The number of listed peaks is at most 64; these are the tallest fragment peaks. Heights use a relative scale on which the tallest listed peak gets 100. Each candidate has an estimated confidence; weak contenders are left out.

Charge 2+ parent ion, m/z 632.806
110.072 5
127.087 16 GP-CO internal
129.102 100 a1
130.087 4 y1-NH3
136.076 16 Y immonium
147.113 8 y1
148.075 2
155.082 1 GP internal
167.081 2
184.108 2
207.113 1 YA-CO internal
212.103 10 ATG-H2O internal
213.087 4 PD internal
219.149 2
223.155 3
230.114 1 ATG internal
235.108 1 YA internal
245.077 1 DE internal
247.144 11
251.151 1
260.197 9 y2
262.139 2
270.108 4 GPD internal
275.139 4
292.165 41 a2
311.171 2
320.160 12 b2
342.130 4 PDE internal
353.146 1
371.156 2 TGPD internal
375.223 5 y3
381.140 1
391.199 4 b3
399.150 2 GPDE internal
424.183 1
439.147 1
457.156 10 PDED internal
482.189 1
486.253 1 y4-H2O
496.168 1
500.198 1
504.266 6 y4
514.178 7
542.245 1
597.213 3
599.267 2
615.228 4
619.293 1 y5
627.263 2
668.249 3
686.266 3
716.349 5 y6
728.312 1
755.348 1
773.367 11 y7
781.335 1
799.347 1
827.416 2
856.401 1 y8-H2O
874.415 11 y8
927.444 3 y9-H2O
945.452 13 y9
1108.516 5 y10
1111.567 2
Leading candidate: (+57.02)-VYATGPDEDIK - 45%; else (+57.02)-VYATGPDEDLK - 45%

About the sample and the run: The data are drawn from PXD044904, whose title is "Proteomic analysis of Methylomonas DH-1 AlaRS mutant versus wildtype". organism=Methylomonas sp. Sample details: strain: DH-1; material: cells; medium: nitrate mineral salts medium with 20% methane. The protease here was trypsin. Acquired on Q Exactive Plus with HCD.